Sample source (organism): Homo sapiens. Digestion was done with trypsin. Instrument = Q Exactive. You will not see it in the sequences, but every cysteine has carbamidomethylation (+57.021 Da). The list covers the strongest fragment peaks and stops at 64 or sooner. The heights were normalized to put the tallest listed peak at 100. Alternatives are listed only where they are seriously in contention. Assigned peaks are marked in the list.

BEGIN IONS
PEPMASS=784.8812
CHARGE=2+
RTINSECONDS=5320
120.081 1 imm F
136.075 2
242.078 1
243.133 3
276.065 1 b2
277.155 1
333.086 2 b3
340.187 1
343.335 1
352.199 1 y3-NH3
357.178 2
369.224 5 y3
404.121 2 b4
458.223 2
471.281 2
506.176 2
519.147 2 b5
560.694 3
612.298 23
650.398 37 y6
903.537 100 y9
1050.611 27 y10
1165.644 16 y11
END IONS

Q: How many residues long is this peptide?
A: 15 residues.

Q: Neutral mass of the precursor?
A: A neutral mass of 1567.748 Da follows from (m/z − 1.00728) × 2.

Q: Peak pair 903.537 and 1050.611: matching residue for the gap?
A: It works out to 147.074, which fits phenylalanine (F) (residue mass 147.068).

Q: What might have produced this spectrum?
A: DCGADFPGVPLAPPR (prob. 99%)

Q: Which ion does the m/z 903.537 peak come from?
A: The ion y9 gives the peak at m/z 903.537; it corresponds to the last 9 residues (PGVPLAPPR), charge 1+.